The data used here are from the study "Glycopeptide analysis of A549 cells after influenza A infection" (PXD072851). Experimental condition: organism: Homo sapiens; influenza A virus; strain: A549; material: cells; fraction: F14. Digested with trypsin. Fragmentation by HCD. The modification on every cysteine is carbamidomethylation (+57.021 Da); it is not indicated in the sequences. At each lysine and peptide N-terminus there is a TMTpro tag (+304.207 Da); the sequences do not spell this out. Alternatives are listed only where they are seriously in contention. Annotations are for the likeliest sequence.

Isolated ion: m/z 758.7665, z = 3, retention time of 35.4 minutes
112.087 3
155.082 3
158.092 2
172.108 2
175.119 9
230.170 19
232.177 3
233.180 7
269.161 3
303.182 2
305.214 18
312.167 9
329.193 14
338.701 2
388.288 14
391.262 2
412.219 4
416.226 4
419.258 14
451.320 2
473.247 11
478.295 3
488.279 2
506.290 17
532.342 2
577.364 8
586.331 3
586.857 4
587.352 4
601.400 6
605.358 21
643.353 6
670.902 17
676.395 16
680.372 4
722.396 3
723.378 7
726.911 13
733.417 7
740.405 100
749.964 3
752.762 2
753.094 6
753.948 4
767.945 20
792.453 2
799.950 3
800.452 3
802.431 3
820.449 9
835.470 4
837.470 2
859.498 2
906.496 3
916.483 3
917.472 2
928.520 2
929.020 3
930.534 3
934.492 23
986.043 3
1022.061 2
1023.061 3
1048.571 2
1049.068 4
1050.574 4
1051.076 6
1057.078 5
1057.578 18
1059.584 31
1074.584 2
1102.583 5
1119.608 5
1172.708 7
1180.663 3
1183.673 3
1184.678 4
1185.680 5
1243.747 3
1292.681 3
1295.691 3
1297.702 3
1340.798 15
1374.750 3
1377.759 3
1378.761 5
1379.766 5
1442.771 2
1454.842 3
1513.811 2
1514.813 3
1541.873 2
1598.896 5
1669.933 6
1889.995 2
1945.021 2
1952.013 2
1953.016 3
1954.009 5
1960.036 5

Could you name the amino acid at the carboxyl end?
R (arginine).

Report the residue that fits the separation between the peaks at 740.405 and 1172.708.
Delta = 432.303; match: lysine (K) with a TMTpro tag (residue mass 432.302).

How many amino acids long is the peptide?
18 residues.

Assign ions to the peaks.
175.119	y1 +R
329.193	y3 +PG
416.226	y4 +S
473.247	y5 +G
586.331	y6 +L
643.353	y7 +G
740.405	y8 +P
1172.708	y9 +K
586.857	y9++
1243.747	y10 +A
1340.798	y11 +P
670.902	y11++
1454.842	y12 +N
1541.873	y13 +S
1598.896	y14 +G
799.950	y14++
1669.933	y15 +A
835.470	y15++
928.520	y17++ +SV
419.258	b1 +N
506.290	b2 +S
605.358	b3 +V
676.395	b4 +A
733.417	b5 +G
820.449	b6 +S
934.492	b7 +N
1102.583	b9 +PA
767.945	b10++ +K
158.092	y1-NH3
312.167	y3-NH3
722.396	y8-H2O
723.378	y8-NH3
488.279	b2-H2O
587.352	b3-H2O
802.431	b6-H2O
916.483	b7-H2O
917.472	b7-NH3
391.262	a1
478.295	a2
577.364	a3
792.453	a6
906.496	a7
1074.584	a9
752.762	prec-H2O+++
753.094	prec-NH3+++
155.082	PG internal
412.219	PGLGS internal
601.400	PAK internal
112.087	immonium R-NH3
305.214	intact tag
800.452	y14++ iso1
929.020	y17++ iso1

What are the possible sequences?
  NSVAGSNPAKPGLGSPGR, 0.99